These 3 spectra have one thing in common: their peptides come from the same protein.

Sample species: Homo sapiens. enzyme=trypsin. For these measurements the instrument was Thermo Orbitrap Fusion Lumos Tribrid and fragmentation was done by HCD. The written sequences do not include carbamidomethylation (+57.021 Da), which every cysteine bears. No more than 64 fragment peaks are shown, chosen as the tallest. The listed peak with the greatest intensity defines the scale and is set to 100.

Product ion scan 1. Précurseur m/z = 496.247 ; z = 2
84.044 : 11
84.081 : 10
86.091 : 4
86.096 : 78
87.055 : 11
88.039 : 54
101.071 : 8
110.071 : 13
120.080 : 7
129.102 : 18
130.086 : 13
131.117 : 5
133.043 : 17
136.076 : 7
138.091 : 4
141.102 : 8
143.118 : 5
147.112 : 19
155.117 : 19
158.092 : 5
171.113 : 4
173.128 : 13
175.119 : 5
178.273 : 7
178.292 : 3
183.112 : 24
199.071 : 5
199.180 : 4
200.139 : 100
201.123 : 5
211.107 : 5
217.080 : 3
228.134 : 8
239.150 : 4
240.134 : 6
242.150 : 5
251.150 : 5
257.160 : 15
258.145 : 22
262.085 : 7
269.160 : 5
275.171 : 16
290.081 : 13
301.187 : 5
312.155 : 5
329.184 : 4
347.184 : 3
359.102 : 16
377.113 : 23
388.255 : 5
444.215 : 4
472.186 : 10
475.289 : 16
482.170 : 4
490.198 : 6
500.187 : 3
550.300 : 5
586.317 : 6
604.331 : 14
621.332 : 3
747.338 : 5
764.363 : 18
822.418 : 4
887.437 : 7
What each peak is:
147.11 y1
275.17 y2
388.26 y3
475.29 y4
604.33 y5
764.36 y6
228.13 b2
129.10 y1-H2O
130.09 y1-NH3
257.16 y2-H2O
258.15 y2-NH3
586.32 y5-H2O
747.34 y6-NH3
211.11 b2-NH3
500.19 b4-NH3
87.06 a1
200.14 a2
173.13 int(SL-CO)
183.11 int(SL-H2O)
199.07 int(ES-H2O)
201.12 int(SL)
217.08 int(ES)
242.15 int(LQ)
262.09 int(CE-CO)
290.08 int(CE)
329.18 int(SLQ)
359.10 int(CES-H2O)
377.11 int(CES)
490.20 int(LCES)
84.04 Imm-E-H2O
84.08 Imm-K-NH3
86.10 Imm-L/I
101.07 Imm-Q
133.04 Imm-C(cam)
Sequence: NLCESLQK, 99%

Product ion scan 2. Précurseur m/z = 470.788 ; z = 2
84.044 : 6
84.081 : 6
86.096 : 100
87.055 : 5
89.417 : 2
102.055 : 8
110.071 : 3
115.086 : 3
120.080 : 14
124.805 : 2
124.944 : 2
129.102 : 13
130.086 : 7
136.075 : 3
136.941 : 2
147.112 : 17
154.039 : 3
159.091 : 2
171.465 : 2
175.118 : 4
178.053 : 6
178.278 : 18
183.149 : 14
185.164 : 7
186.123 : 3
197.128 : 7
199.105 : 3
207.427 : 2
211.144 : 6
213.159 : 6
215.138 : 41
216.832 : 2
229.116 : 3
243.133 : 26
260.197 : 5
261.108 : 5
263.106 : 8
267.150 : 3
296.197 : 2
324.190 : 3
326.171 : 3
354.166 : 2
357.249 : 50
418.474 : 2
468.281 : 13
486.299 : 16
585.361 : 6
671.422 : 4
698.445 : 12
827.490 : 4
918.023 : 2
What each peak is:
147.11 y1
260.20 y2
357.25 y3
585.36 y5
698.45 y6
827.49 y7
243.13 b2
129.10 y1-H2O
130.09 y1-NH3
468.28 y4-H2O
215.14 a2
183.15 int(PI-CO)
185.16 int(LV-CO)
211.14 int(PI)
213.16 int(LV)
229.12 int(VE)
326.17 int(VEP)
84.04 Imm-E-H2O
84.08 Imm-K-NH3
86.10 Imm-L/I
102.06 Imm-E
Sequence: LELVEPIK, 99%

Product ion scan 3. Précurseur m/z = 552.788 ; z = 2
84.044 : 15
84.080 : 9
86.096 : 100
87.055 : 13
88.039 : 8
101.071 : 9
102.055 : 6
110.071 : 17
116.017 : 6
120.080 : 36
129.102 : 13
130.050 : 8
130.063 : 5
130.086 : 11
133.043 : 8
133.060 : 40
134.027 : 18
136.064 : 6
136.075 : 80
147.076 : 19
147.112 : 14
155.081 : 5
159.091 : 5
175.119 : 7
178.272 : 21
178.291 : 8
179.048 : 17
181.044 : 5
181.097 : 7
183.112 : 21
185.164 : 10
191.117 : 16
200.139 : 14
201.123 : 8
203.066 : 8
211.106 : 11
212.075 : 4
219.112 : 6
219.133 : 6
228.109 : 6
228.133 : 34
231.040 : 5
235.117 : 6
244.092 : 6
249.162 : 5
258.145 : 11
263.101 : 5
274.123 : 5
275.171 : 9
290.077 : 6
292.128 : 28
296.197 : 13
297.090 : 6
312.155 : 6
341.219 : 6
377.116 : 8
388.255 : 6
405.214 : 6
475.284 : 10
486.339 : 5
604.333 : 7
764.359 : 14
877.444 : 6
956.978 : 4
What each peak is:
147.11 y1
275.17 y2
388.26 y3
475.28 y4
604.33 y5
764.36 y6
877.44 y7
228.13 b2
341.22 b3
129.10 y1-H2O
130.09 y1-NH3
258.15 y2-NH3
211.11 b2-NH3
200.14 a2
84.04 Imm-E-H2O
84.08 Imm-K-NH3
86.10 Imm-L/I
87.06 Imm-N
101.07 Imm-Q
102.06 Imm-E
133.04 Imm-C(cam)
Sequence: LNLCESLQK, 99%

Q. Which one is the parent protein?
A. Prosaposin (PSAP, P07602).

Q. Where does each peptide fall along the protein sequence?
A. LNLCESLQK (135-143), NLCESLQK (136-143), LELVEPIK (296-303).

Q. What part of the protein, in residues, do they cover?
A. Sequence coverage: 17/524 residues, 3%.